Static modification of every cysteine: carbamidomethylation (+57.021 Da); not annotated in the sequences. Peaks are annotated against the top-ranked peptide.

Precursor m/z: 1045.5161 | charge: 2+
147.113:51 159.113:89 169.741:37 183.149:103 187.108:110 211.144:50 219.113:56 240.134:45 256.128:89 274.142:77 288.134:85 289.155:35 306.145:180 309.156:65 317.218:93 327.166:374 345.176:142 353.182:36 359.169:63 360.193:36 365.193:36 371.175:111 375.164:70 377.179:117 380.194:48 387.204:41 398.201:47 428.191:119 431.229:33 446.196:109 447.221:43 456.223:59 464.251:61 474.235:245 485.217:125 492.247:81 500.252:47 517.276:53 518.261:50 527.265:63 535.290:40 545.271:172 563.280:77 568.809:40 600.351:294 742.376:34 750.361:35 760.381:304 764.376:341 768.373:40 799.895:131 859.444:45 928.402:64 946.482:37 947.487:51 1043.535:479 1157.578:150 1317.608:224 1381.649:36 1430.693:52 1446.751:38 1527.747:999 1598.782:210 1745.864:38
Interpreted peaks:
y1+	147.113
y3+	317.218
y5+	600.351
y6+	760.381
y7+	859.444
y8+	946.482
y9+	1043.535
y10+	1157.578
y11+	1317.608
y12+	1430.693
y13+	1527.747
y13++	764.376
y14+	1598.782
y14++	799.895
y15+	1745.864
b2+	187.108
b3+	274.142
b4+	345.176
b5+	492.247
b6+	563.280
b3-H2O+	256.128
b4-H2O+	327.166
b5-H2O+	474.235
b6-H2O+	545.271
a2+	159.113
a5+	464.251
a6+	535.290
PI-CO internal	183.149
PI internal	211.144
AF internal	219.113
SAF-H2O internal	288.134
SAF internal	306.145
PIC internal	371.175
SAFA internal	377.179
AFAP internal	387.204
NPSV internal	398.201
PICN internal	485.217
Possible peptides:
- SVSAFAPICNPSVCPWGIK: 0.99
PTMs: only the fixed ones | Molecular formula: C94H144N24O26S2 | Calculated monoisotopic mass: 2089.0125 Da | Cleavages seen: 15 of 18 | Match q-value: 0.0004 | Neutral mass: 2089.018 Da

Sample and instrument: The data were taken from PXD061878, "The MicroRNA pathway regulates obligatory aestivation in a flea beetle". Organism(s): Psylliodes chrysocephalus. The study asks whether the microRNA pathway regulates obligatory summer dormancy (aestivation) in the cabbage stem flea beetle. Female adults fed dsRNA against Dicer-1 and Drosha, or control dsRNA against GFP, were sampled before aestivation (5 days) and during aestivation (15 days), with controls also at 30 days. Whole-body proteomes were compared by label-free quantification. Digestion enzyme: trypsin. Instrument used: Q Exactive. Fragmentation used: HCD.